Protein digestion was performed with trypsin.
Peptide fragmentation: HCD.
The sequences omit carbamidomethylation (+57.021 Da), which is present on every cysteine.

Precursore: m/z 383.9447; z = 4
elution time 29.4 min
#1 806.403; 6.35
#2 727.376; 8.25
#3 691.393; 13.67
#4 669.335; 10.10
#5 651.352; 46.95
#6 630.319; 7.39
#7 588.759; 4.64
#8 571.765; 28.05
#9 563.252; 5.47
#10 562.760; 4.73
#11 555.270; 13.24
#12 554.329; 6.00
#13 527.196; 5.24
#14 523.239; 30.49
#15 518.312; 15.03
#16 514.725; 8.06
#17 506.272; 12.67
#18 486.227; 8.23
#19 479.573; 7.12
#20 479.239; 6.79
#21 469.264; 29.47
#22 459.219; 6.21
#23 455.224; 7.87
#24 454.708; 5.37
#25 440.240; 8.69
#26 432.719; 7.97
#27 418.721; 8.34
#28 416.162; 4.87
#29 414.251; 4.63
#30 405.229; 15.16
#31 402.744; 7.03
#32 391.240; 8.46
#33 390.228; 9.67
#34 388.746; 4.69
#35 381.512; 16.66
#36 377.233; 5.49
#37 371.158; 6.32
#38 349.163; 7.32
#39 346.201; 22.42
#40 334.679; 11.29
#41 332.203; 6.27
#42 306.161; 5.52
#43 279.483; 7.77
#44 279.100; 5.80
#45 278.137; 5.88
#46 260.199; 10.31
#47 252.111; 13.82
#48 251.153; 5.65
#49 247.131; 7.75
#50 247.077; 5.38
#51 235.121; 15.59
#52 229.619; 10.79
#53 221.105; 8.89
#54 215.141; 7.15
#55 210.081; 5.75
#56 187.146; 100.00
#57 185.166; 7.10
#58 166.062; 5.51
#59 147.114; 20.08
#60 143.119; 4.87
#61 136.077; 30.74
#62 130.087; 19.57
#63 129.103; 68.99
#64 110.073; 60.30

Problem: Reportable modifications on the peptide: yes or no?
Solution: No modification to report.

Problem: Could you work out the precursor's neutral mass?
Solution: M = (m/z − 1.00728) × 4 = 1531.750 Da.

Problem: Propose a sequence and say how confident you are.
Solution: PHNHLQHYDMLK
Conf.: near certain, 99%
Not ruled out: none found

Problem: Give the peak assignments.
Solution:
147.114 y1
260.199 y2
391.240 y3
506.272 y4
669.335 y5
806.403 y6
479.239 y11(3+)
235.121 b2
349.163 b3
486.227 b4
727.376 b6
432.719 b7(2+)
571.765 b9(2+)
381.512 b9(3+)
129.103 y1-H2O
130.087 y1-NH3
459.219 y7-NH3(2+)
562.760 b9-H2O(2+)
563.252 b9-NH3(2+)
416.162 internal-HYD
110.073 imm. H
136.077 imm. Y
479.573 y11(3+)+i

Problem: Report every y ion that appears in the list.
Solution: y1, y2, y3, y4, y5, y6 and y11.

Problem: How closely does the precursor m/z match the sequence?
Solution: m/z (calc) = 383.9411; error = +9.3 ppm.